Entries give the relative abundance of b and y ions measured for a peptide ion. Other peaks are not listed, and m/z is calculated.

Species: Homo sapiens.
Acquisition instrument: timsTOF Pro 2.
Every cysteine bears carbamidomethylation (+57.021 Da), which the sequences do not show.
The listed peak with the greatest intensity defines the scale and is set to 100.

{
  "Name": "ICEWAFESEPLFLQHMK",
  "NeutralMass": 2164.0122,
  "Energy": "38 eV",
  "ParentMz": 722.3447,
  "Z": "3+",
  "peakList": [[1152.467, 100, "b(9)"], [458.757, 92, "y(7)++"], [946.456, 91, "y(15)++"], [1026.471, 80, "y(16)++"], [615.321, 78, "y(10)++"], [753.376, 77, "y(12)++"], [788.895, 77, "y(13)++"], [402.215, 76, "y(6)++"], [1229.635, 75, "y(10)"], [660.281, 74, "b(5)"], [679.842, 73, "y(11)++"], [274.122, 72, "b(2)"], [881.935, 67, "y(14)++"], [507.284, 66, "y(8)++"], [1023.424, 63, "b(8)"], [1142.603, 63, "y(9)"], [415.212, 61, "y(3)"], [803.423, 53, "y(6)"], [1013.560, 53, "y(8)"], [916.507, 51, "y(7)"], [807.349, 50, "b(6)"], [403.165, 49, "b(3)"], [571.805, 49, "y(9)++"], [1576.783, 39, "y(13)"], [589.244, 31, "b(4)"], [543.271, 24, "y(4)"], [656.355, 22, "y(5)"], [1358.677, 18, "y(11)"]]
}

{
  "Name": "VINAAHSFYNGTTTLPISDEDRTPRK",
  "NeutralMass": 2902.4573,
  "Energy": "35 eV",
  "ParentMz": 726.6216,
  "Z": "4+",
  "peakList": [[657.344, 100, "y(11)++"], [552.276, 24, "y(9)++"], [587.786, 21, "b(11)++"], [713.886, 21, "y(12)++"], [608.818, 20, "y(10)++"], [638.309, 20, "b(12)++"], [950.990, 17, "y(17)++"], [840.436, 16, "b(8)"], [693.368, 16, "b(7)"], [764.410, 16, "y(13)++"], [865.458, 15, "y(15)++"], [559.275, 15, "b(10)++"], [1253.620, 14, "y(22)++"], [1174.564, 14, "b(11)"], [1003.500, 13, "b(9)"], [1376.659, 12, "b(13)"], [1106.056, 12, "y(19)++"], [901.485, 12, "y(7)"], [814.934, 11, "y(14)++"], [1032.521, 11, "y(18)++"], [469.277, 9, "b(5)"], [606.336, 9, "b(6)"], [844.426, 9, "b(16)++"], [893.968, 9, "y(16)++"], [1275.612, 9, "b(12)"], [944.484, 8, "b(18)++"], [1117.542, 3, "b(10)"]]
}

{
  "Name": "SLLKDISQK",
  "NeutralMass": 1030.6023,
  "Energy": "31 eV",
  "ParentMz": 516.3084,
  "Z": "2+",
  "peakList": [[831.493, 100, "y(7)"], [590.314, 96, "y(5)"], [718.409, 93, "y(6)"], [757.445, 88, "b(7)"], [557.329, 73, "b(5)"], [475.287, 57, "y(4)"], [670.413, 48, "b(6)"], [944.578, 43, "y(8)"], [314.207, 40, "b(3)"], [885.504, 34, "b(8)"], [362.203, 26, "y(3)"]]
}

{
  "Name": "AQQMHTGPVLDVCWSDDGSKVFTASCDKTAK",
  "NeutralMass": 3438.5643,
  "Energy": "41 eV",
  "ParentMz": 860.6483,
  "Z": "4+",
  "peakList": [[589.785, 100, "b(11)++"], [908.923, 99, "y(17)++"], [319.198, 68, "y(3)"], [426.195, 57, "b(8)++"], [532.271, 57, "b(10)++"], [1189.025, 56, "y(21)++"], [807.893, 53, "y(15)++"], [1081.978, 51, "y(19)++"], [405.195, 49, "y(7)++"], [719.334, 48, "b(13)++"], [809.382, 46, "y(7)"], [722.350, 46, "y(6)"], [812.374, 46, "b(14)++"], [851.383, 46, "b(8)"], [1131.512, 45, "y(20)++"], [754.330, 43, "b(7)"], [865.407, 42, "y(16)++"], [1001.962, 42, "y(18)++"], [614.306, 41, "y(11)++"], [678.353, 37, "y(12)++"], [475.729, 37, "b(9)++"], [1156.525, 35, "b(21)++"], [981.467, 33, "y(9)"], [639.319, 33, "b(12)++"], [750.380, 32, "y(14)++"], [1063.535, 32, "b(10)"], [1178.562, 32, "b(11)"], [721.869, 31, "y(13)++"], [1227.604, 30, "y(11)"], [1422.663, 30, "y(26)++"], [880.419, 30, "y(8)"], [1128.535, 27, "y(10)"], [440.713, 25, "y(8)++"], [447.293, 25, "y(4)"], [1245.567, 24, "y(22)++"], [564.771, 23, "y(10)++"], [950.451, 23, "b(9)"], [1277.631, 22, "b(12)"], [697.309, 22, "b(6)"], [1437.661, 20, "b(13)"], [1684.771, 14, "y(30)++"], [1280.583, 7, "b(23)++"]]
}

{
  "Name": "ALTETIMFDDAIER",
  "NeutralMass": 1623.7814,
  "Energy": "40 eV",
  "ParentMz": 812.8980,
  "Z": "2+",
  "peakList": [[1109.530, 100, "y(9)"], [1210.577, 82, "y(10)"], [415.219, 78, "b(4)"], [865.405, 71, "y(7)"], [996.445, 67, "y(8)"], [1440.667, 67, "y(12)"], [417.246, 65, "y(3)"], [603.310, 55, "y(5)"], [1339.620, 52, "y(11)"], [718.337, 48, "y(6)"], [516.266, 43, "b(5)"], [629.350, 30, "b(6)"], [760.391, 8, "b(7)"]]
}

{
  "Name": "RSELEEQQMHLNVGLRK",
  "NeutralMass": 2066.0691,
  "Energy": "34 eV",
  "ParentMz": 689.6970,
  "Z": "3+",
  "peakList": [[416.298, 100, "y(3)"], [534.311, 95, "y(9)++"], [566.259, 77, "b(9)++"], [936.574, 76, "y(8)"], [799.515, 75, "y(7)"], [662.369, 72, "y(11)++"], [468.791, 71, "y(8)++"], [373.183, 69, "b(3)"], [691.330, 66, "b(11)++"], [400.261, 61, "y(7)++"], [744.352, 60, "b(6)"], [615.310, 57, "b(5)"], [634.788, 56, "b(10)++"], [748.352, 55, "b(12)++"], [797.886, 51, "b(13)++"], [686.431, 47, "y(6)"], [473.319, 45, "y(4)"], [1131.510, 44, "b(9)"], [1067.614, 43, "y(9)"], [436.709, 41, "b(7)++"], [1000.469, 41, "b(8)"], [1323.731, 35, "y(11)"], [486.267, 34, "b(4)"], [872.411, 21, "b(7)"], [572.388, 19, "y(5)"], [791.412, 8, "y(13)++"]]
}

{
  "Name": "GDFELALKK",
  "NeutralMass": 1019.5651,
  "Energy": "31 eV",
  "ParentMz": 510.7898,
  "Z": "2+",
  "peakList": [[275.208, 100, "y(2)"], [701.456, 77, "y(6)"], [848.524, 76, "y(7)"], [459.329, 67, "y(4)"], [388.292, 65, "y(3)"], [572.413, 47, "y(5)"], [562.251, 41, "b(5)"]]
}

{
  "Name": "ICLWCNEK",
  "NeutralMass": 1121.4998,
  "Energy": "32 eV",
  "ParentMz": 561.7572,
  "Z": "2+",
  "peakList": [[849.392, 100, "y(6)"], [736.308, 47, "y(5)"], [274.122, 41, "b(2)"], [550.229, 40, "y(4)"], [573.285, 31, "b(4)"], [1009.423, 31, "y(7)"], [847.359, 22, "b(6)"], [390.198, 21, "y(3)"], [733.316, 16, "b(5)"], [387.206, 15, "b(3)"]]
}